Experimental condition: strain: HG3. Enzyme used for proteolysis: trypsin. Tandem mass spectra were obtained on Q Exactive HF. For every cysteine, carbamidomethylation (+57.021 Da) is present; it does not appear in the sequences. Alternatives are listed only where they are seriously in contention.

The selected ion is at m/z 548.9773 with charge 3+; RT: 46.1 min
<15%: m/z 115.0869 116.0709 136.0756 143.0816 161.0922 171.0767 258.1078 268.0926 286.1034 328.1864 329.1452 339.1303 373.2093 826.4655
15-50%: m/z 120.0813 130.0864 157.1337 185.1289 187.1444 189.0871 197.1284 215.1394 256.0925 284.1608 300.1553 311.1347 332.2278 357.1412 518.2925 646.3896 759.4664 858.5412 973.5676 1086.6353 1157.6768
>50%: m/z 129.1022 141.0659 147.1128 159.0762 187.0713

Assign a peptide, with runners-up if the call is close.
ADSTLALDVLKADGKK (confident)

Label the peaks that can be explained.
147.1128 is y1, 332.2278 is y3, 518.2925 is y5, 646.3896 is y6, 759.4664 is y7, 858.5412 is y8, 973.5676 is y9, 1086.6353 is y10, 1157.6768 is y11, 187.0713 is b2, 129.1022 is y1-H2O, 130.0864 is y1-NH3, 256.0925 is b3-H2O, 357.1412 is b4-H2O, 159.0762 is a2, 157.1337 is LA-CO internal, 161.0922 is ST-CO internal, 171.0767 is ST-H2O internal, 185.1289 is LA internal, 187.1444 is TL-CO internal, 189.0871 is ST internal, 197.1284 is TL-H2O internal, 215.1394 is TL internal, 300.1553 is ALD internal, 328.1864 is LDV internal, 373.2093 is STLA internal

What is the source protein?
Large ribosomal subunit protein uL4 (rplD, A0A4Y4B138, Microbacterium maritypicum), residues 2 to 17.

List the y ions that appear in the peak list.
y1, y3, y5, y6, y7, y8, y9, y10 and y11.

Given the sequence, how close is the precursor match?
m/z (calc) = 548.9771; error = +0.4 ppm.

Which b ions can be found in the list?
b2.